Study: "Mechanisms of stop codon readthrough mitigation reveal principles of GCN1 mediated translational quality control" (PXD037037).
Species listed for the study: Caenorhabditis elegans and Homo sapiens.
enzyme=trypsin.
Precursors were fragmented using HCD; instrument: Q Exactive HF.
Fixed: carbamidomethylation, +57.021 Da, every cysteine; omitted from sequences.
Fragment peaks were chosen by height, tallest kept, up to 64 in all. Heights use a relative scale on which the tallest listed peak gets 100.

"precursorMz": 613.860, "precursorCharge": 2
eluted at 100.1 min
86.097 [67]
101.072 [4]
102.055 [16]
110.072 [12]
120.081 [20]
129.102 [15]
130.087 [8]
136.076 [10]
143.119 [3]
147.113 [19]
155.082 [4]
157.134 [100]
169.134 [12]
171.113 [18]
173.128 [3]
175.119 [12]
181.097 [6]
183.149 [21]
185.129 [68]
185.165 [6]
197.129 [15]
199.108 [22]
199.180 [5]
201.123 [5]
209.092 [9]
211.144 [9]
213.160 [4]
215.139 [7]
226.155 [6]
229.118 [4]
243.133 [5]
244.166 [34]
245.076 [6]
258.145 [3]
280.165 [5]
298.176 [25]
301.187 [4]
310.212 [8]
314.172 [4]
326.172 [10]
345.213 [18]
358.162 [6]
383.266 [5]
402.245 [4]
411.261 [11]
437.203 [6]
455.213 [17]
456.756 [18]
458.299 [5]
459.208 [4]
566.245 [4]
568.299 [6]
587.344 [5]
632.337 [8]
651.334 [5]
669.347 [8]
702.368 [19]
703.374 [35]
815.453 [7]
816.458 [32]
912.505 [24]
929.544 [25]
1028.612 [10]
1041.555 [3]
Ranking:
#1 TPVLIATENLR | 0.99
Mods: none
Matched intensity: 34%
Measured neutral mass: 1225.705 Da
Order not shown by the fragments: T1-P2, T7-E8, N9-L10
Matched peaks:
175.119 y(1)
402.245 y(3)
632.337 y(5)
703.374 y(6)
816.458 y(7)
929.544 y(8)
1028.612 y(9)
199.108 b(2)
298.176 b(3)
411.261 b(4)
181.097 b(2)-H2O
280.165 b(3)-H2O
171.113 a(2)
383.266 a(4)
310.212 int PVL
86.097 imm(L/I)
102.055 imm(E)
Likely co-fragmented peptide: ALEPIDEITPK (2+, m/z 613.34): y(1) 147.113, b(2) 185.129, y(2) 244.166, b(3) 314.172, y(3) 345.213, y(4) 458.299, y(5) 587.344, y(6) 702.368, y(7) 815.453, y(8) 912.505